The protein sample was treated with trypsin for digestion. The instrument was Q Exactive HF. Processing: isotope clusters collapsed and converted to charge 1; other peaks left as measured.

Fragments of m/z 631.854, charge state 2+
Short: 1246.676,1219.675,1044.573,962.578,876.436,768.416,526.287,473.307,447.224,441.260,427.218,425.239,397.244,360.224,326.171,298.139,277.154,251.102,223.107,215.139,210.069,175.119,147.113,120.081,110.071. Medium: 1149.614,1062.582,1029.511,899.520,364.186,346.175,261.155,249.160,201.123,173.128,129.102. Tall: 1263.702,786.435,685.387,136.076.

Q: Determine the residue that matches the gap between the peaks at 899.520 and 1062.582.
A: They sit 163.062 apart, and that matches tyrosine (Y) (residue mass 163.063).

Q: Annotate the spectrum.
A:
- y(1), 147.113
- y(2), 261.155
- y(3), 360.224
- y(4), 473.307
- y(6), 685.387
- y(7), 786.435
- y(8), 899.520
- y(9), 1062.582
- y(10), 1149.614
- b(2), 201.123
- b(3), 364.186
- y(1)-H2O, 129.102
- y(8)-H2O^2, 441.260
- y(9)-H2O, 1044.573
- b(3)-H2O, 346.175
- a(2), 173.128
- int(LT), 215.139
- int(SY-CO), 223.107
- int(YL-CO), 249.160
- int(SY), 251.102
- int(YL), 277.154
- int(PDL), 326.171
- int(PDLV), 425.239
- int(LTPD), 427.218
- immonium Y, 136.076

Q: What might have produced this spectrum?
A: ISYLTPDLVNK
Confidence: 99%

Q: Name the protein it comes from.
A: Putative Uncharacterized membrane-associated protein (NVIE_015120, A0A060HRC9), residues 129 to 139.

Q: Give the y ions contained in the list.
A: y1, y2, y3, y4, y6, y7, y8, y9 and y10.